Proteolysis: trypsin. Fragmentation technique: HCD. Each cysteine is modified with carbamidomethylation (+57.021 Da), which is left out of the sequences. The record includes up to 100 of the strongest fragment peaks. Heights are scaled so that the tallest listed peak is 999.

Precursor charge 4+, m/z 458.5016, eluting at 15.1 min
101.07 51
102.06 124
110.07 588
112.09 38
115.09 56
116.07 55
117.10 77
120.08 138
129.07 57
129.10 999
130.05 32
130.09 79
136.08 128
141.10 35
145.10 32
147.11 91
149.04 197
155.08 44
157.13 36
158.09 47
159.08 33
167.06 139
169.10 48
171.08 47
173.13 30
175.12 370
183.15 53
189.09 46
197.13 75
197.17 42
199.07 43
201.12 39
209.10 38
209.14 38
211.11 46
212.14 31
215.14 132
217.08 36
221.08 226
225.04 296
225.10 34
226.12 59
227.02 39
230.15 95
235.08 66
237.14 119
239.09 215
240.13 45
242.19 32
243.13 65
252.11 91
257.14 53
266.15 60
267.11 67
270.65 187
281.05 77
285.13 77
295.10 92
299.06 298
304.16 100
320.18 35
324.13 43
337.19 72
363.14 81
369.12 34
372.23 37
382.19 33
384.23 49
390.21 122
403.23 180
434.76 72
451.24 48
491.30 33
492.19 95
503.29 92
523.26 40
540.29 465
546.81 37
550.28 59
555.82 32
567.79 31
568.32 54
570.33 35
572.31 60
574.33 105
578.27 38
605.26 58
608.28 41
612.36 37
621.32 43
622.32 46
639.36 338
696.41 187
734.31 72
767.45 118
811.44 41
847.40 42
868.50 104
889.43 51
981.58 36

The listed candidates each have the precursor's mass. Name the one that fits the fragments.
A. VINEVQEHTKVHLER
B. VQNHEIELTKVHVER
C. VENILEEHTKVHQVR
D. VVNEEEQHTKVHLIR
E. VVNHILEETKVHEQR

B. Match counts for b and y ions: 4 for A, 16 for B, 1 for C, 1 for D and 3 for E.

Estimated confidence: almost certain
Peak labels:
imm H	110.07
y4	540.29
y1	175.12
y5	639.36
y4²⁺	270.65
y3	403.23
imm E	102.06
y6	767.45
y7	868.50
y2	304.16
y7²⁺	434.76
imm Q	101.07
y6²⁺	384.23
y1-NH3	158.09
b2-NH3	211.11
b5	608.28
y4-NH3	523.26
imm R-NH3	112.09
y10²⁺	612.36
y9-H2O²⁺	546.81
y8	981.58
y5²⁺	320.18
y8²⁺	491.30
y9²⁺	555.82